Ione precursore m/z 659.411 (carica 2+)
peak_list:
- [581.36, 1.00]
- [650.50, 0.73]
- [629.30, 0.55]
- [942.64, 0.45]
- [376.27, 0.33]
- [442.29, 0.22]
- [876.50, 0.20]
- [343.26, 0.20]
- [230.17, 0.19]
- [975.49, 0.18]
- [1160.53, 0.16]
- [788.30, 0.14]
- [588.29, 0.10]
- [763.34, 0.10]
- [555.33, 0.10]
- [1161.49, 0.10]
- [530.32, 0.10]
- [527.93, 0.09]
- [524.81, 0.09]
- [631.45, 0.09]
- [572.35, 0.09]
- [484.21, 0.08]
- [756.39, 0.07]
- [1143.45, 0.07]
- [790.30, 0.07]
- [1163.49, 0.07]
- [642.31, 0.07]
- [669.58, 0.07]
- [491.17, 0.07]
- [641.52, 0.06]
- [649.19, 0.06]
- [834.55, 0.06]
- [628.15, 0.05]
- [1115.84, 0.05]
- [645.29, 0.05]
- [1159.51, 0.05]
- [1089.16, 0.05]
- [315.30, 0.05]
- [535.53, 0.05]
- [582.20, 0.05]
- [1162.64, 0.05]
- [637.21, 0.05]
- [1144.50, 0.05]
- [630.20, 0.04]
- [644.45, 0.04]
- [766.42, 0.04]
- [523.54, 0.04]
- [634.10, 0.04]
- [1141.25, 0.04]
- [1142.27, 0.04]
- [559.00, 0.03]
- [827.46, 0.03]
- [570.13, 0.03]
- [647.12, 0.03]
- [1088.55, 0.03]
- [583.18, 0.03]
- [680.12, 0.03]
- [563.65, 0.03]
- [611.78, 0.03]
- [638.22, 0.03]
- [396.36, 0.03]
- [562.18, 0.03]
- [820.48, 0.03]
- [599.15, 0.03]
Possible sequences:
* [TMT6plex]-IVLNSADK[TMT6plex] (0.99)
PTMs: a TMT 6/10/11-plex tag on the N-terminus and a TMT 6/10/11-plex tag on K8
Monoisotopic mass: 1316.8069 Da
Intensity explained: 38%
Bond coverage: 6 of 7
Species: Mus musculus
Identified fragments:
precursor-H2O++	650.50
b7	942.64
y1	376.27
b2	442.29
y6	876.50
b1	343.26
y7	975.49
y5	763.34
b3	555.33
b5	756.39
y2	491.17
a1	315.30
b6	827.46
y3	562.18

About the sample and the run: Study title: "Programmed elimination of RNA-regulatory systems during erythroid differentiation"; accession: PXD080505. Species listed for the study: Homo sapiens and Mus musculus. Experimental condition: material: sorted blood reticulocytes; method: TMT multiplexed, SPS-MS3 with FAIMS; fraction: BPRP fraction 01. Protease for the digest: trypsin. Fragmented using CID. Low-resolution MS/MS; allow 0.5 m/z on fragment masses.